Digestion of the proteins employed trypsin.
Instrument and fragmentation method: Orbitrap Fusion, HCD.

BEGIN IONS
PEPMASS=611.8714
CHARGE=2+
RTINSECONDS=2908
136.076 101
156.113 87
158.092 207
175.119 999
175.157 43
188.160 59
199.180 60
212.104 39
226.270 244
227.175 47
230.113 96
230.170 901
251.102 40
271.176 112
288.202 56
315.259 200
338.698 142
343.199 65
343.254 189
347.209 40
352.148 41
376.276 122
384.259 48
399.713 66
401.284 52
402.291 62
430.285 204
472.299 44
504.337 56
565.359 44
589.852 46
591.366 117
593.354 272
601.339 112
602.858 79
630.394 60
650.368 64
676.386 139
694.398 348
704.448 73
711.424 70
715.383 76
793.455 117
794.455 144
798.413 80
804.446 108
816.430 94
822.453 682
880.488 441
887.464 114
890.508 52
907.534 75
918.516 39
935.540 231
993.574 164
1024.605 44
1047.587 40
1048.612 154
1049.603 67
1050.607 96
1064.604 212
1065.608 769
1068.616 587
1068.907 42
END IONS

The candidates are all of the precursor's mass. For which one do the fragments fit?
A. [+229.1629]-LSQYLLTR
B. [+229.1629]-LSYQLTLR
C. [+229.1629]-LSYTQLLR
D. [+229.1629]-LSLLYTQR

C
Ion types: b and y; matched: 6 for A, 10 for B, 13 for C and 6 for D.

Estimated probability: 99%
Annotation:
Y immonium 136.076
y(1)-NH3 158.092
y(1) 175.119
internal-LL-CO 199.180
internal-TQ-H2O 212.104
internal-LL 227.175
internal-TQ 230.113
tag ion 230.170
internal-SY 251.102
y(2)-NH3 271.176
y(2) 288.202
a(1) 315.259
internal-TQL 343.199
b(1) 343.254
internal-SYT 352.148
y(3)-NH3 384.259
y(3) 401.284
a(2) 402.291
b(2) 430.285
a(3) 565.359
b(3) 593.354
parent-H2O^2 602.858
y(5) 630.394
b(4)-H2O 676.386
b(4) 694.398
y(6) 793.455
a(5) 794.455
b(5)-H2O 804.446
b(5) 822.453
y(7) 880.488
b(6)-NH3 918.516
b(6) 935.540
b(7) 1048.612